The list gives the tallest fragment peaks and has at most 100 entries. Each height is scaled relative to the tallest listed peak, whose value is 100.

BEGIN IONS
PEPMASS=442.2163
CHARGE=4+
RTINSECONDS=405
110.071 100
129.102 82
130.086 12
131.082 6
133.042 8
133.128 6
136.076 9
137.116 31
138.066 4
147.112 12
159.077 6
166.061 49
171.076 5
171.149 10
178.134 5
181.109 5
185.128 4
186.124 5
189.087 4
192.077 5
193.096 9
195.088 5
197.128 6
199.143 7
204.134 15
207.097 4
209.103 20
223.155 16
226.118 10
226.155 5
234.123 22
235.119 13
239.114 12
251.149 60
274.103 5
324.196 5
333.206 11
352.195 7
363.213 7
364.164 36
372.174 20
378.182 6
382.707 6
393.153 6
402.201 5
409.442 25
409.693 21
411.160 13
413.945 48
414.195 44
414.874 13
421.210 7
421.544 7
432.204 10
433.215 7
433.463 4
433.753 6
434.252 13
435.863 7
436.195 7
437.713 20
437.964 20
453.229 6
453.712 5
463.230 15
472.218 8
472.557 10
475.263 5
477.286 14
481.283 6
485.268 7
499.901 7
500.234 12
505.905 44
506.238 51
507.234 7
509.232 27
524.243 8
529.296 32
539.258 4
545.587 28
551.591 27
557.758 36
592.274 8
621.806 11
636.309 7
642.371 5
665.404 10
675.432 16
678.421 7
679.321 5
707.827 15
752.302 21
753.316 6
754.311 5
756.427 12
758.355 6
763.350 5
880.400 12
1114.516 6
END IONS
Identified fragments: 147.11 [y1], 204.13 [y2], 364.16 [y3], 463.23 [y4], 592.27 [y5], 752.30 [y6], 880.40 [y7], 509.23 [y8++], 1114.52 [y9], 557.76 [y9++], 372.17 [y9+++], 621.81 [y10++], 414.87 [y10+++], 679.32 [y11++], 707.83 [y12++], 472.22 [y12+++], 758.36 [y13++], 505.91 [y13+++], 551.59 [y14+++], 413.95 [y14++++], 251.15 [b2], 352.20 [b3], 524.24 [b5], 129.10 [y1-H2O], 130.09 [y1-NH3], 186.12 [y2-H2O], 506.24 [b5-H2O], 223.16 [a2], 437.71 [precursor-H2O++++], 437.96 [precursor-NH3++++], 131.08 [internal-TG-CO], 159.08 [internal-TG], 226.16 [internal-KP], 235.12 [internal-PH], 239.11 [internal-HT], 274.10 [internal-TGD], 363.21 [internal-KPH], 411.16 [internal-HTGD], 110.07 [H immonium], 133.04 [C(cam) immonium], 414.20 [y14++++ iso1], 472.56 [y12+++ iso1]
Proposed peptide: IHTGDKPHKC(cam)EVC(cam)GK
Reliability: 99%
Error: -2.2 ppm
Explained intensity: 61%
Bond coverage: 14 of 14
Protein match: Zinc finger protein 64 (ZFP64, Q9NTW7)
Observed mass: 1764.836 Da
Residues the ladder does not order: none

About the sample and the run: organism=Homo sapiens. Recorded for this sample: extract: whole proteome; method: triplex SILAC (light/medium/heavy), basic reversed-phase fractionation, Q Exactive; silac mix: light lenalidomide 1 uM, medium lenalidomide 10 uM, heavy DMSO; fraction: 12. The digest was prepared with trypsin. For these spectra the fragmentation method was HCD.